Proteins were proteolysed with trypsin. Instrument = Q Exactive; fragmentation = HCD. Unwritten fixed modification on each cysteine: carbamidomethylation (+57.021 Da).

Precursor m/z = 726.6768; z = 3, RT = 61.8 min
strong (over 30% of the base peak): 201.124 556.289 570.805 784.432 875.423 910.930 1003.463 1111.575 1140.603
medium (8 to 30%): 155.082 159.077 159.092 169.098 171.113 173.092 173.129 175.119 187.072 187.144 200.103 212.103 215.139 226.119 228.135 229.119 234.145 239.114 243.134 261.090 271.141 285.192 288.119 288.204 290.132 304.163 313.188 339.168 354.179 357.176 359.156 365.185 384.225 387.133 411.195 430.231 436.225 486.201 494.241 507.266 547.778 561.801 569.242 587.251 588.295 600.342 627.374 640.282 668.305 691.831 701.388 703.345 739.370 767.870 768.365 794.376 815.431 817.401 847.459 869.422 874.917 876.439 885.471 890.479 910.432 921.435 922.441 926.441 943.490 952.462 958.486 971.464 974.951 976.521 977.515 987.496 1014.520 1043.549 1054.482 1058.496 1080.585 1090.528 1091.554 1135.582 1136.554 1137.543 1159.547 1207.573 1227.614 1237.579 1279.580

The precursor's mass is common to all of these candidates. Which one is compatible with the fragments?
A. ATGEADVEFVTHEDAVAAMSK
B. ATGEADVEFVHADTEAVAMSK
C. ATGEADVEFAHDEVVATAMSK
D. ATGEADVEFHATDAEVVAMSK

A: ATGEADVEFVTHEDAVAAMSK. Count the b and y ions that match: 16 for A, 13 for B, 12 for C and 12 for D.

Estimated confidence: 0.99
Fragment annotation:
- y2, 234.145
- y3, 365.185
- y4, 436.225
- y5, 507.266
- y9, 921.435
- y10, 1058.496
- y11, 1159.547
- y13(2+), 703.345
- y14(2+), 767.870
- y15(2+), 817.401
- y16(2+), 874.917
- y17(2+), 910.432
- y18(2+), 974.951
- y19(2+), 1003.463
- b2, 173.092
- b4, 359.156
- b2-18, 155.082
- b3-18, 212.103
- y16(2+) iso1, 875.423
- y17(2+) iso1, 910.930
- y9 iso1, 922.441